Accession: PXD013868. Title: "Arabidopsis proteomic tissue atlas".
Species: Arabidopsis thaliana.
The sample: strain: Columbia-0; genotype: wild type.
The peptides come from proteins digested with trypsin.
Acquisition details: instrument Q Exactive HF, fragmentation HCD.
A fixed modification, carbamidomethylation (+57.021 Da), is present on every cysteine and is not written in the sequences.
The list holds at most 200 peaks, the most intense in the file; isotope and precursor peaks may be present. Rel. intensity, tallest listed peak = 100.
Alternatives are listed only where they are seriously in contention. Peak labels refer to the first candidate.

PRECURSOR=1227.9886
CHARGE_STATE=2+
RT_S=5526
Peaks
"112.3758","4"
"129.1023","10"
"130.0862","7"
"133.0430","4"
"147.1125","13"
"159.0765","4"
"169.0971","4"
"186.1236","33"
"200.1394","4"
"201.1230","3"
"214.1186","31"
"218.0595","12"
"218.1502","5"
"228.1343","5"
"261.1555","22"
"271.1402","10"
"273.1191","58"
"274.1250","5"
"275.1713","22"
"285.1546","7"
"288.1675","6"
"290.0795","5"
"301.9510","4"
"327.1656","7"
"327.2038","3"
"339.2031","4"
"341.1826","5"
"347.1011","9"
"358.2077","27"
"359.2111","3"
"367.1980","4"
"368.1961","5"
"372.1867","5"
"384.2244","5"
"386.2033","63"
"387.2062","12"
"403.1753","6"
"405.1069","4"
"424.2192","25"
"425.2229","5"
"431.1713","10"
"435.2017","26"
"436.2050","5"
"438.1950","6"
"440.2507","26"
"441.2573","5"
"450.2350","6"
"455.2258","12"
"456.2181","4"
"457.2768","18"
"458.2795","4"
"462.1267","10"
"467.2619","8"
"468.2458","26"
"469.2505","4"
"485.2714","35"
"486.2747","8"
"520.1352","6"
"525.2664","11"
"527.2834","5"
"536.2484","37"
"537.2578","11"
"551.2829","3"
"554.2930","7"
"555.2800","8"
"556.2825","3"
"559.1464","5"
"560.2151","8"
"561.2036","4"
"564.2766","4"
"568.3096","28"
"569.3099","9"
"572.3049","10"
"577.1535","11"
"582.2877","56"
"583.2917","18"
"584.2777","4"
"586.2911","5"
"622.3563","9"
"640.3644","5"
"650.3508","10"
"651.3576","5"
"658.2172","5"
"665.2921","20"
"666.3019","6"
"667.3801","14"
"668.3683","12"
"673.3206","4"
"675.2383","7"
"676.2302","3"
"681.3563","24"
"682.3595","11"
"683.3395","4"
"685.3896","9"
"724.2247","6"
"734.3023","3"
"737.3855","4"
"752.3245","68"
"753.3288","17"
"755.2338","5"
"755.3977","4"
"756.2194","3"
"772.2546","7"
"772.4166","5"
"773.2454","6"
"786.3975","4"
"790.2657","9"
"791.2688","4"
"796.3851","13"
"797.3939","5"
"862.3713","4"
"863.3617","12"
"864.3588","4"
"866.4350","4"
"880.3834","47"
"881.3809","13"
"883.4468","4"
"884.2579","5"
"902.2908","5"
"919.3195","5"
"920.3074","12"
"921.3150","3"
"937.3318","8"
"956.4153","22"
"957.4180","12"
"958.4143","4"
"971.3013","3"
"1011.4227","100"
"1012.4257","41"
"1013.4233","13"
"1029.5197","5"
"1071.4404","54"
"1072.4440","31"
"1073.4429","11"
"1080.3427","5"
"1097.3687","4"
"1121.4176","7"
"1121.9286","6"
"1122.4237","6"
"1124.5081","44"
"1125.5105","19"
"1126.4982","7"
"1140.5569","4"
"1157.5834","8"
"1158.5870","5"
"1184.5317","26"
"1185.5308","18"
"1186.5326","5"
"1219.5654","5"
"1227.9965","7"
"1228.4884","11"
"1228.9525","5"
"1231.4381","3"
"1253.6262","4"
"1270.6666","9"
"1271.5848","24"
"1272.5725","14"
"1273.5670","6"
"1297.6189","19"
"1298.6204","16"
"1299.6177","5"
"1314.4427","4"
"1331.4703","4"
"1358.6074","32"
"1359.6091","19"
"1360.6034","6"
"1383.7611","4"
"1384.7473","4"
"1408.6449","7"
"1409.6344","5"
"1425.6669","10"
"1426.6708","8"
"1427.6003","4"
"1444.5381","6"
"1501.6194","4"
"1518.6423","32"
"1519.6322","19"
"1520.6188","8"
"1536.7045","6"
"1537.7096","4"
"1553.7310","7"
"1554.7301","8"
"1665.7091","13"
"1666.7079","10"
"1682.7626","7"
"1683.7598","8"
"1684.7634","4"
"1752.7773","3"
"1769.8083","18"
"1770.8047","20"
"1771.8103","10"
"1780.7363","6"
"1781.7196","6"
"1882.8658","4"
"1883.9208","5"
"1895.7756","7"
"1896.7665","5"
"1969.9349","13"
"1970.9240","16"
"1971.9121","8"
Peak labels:
- y1, 147.11
- y2, 218.15
- y3, 275.17
- y4, 435.20
- y5, 536.25
- y6, 665.29
- y7, 752.32
- y8, 880.38
- y9, 1011.42
- y10, 1124.51
- y11, 1271.58
- y12, 1358.61
- y13, 1518.64
- y14, 1665.71
- y15, 1780.74
- y16, 1895.78
- b2, 214.12
- b3, 271.14
- b4, 431.17
- b5, 560.22
- b6, 675.24
- b7, 790.27
- b8, 937.33
- b9, 1097.37
- b11, 1331.47
- b12, 1444.54
- y1-18, 129.10
- y1-17, 130.09
- y2-18, 200.14
- y2-17, 201.12
- y8-18, 862.37
- y8-17, 863.36
- y13-17, 1501.62
- b6-17, 658.22
- b7-18, 772.25
- b7-17, 773.25
- b8-18, 919.32
- b8-17, 920.31
- b9-17, 1080.34
- b11-17, 1314.44
- a2, 186.12
- a4, 403.18
- int(GC), 218.06
- int(CE), 290.08
- int(GCE), 347.10
- int(CED), 405.11
- int(GCED), 462.13
- int(CEDD), 520.14
- Imm-C(cam), 133.04
- y4 13C, 436.21
- y7 13C, 753.33
- b7 13C, 791.27
- y8-17 13C, 864.36
- y8 13C, 881.38
- b8-17 13C, 921.32
- y9 13C, 1012.43
- y9 13C2, 1013.42
- y10 13C, 1125.51
- y12 13C, 1359.61
- y12 13C2, 1360.60
- y14 13C, 1666.71
- y16 13C, 1896.77
First choice: NVGCEDDFCSFIMQSETCGAK
Confidence: 0.99
Modifications: only the fixed ones; Formula: C99H151N27O38S4; Theoretical neutral mass: 2453.9596 Da; Error: +1.2 ppm; Intensity explained: 40%; Cleavages seen: 19 of 20; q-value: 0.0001; Precursor neutral mass: 2453.963 Da